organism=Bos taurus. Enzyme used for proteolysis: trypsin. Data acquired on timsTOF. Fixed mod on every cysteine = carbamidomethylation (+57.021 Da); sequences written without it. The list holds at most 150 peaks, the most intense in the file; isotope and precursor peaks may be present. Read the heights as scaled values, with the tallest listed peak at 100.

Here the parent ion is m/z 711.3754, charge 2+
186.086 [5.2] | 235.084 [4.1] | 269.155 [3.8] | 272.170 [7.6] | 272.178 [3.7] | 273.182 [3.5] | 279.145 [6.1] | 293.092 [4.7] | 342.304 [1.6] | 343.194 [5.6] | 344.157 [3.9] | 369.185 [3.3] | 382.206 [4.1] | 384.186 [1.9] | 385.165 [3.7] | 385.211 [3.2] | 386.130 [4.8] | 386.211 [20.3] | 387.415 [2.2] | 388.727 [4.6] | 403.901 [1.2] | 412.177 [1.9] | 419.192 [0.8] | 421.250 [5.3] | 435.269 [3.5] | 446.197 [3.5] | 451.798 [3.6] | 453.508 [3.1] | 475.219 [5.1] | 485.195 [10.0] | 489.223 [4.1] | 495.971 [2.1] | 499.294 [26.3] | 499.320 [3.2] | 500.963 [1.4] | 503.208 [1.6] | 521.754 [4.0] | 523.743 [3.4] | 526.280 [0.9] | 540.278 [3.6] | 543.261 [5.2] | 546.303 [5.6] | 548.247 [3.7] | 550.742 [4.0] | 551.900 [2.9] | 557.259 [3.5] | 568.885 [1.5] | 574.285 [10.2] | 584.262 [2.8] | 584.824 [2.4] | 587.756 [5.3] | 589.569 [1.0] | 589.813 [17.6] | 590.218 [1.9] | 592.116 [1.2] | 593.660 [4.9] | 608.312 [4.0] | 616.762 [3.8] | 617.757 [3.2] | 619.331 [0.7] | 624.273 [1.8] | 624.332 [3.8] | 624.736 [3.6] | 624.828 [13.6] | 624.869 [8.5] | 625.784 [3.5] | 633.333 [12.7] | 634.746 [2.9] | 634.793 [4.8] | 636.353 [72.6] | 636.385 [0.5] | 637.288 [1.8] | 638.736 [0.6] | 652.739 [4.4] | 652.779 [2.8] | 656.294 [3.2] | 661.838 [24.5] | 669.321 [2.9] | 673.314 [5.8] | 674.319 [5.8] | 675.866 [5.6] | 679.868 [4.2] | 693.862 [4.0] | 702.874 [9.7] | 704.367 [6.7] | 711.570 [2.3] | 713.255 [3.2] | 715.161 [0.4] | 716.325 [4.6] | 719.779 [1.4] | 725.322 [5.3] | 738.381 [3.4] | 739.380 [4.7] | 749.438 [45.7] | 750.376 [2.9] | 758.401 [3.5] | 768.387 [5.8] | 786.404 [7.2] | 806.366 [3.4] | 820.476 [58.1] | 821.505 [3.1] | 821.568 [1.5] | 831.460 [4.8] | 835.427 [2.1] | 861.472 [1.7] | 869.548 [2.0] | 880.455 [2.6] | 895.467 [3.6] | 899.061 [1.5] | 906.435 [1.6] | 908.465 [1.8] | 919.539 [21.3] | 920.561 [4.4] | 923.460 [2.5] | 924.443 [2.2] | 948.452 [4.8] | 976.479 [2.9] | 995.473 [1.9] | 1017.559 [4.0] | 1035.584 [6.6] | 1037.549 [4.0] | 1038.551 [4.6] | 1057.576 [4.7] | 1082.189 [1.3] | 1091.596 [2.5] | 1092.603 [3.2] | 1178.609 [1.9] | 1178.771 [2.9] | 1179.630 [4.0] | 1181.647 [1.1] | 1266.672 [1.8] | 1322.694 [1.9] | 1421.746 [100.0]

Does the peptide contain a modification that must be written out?
No modification to report.

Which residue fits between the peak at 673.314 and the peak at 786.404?
The two peaks differ by 113.090; this matches leucine or isoleucine (L/I), residue mass 113.084.

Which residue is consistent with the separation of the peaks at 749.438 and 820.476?
They sit 71.038 apart, and that matches alanine (A) (residue mass 71.037).

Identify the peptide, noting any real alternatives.
VGSSGDVALHINPR
Match probability: 0.99
Competing matches: -

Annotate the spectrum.
272.170 y2, 386.211 y3, 499.294 y4, 636.353 y5, 749.438 y6, 820.476 y7, 919.539 y8, 1091.596 y10, 546.303 y10++, 1178.609 y11, 589.813 y11++, 633.333 y12++, 1322.694 y13, 661.838 y13++, 503.208 b6, 673.314 b8, 786.404 b9, 923.460 b10, 624.332 b13++, 369.185 y3-NH3, 619.331 y5-NH3, 1017.559 y9-NH3, 624.828 y12-NH3++, 485.195 b6-H2O, 584.262 b7-H2O, 768.387 b9-H2O, 758.401 a9, 702.874 parent-NH3++, 1421.746 parent, 435.269 ALHI internal, 1092.603 y10 13C

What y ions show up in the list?
y2, y3, y4, y5, y6, y7, y8, y10, y11, y12 and y13.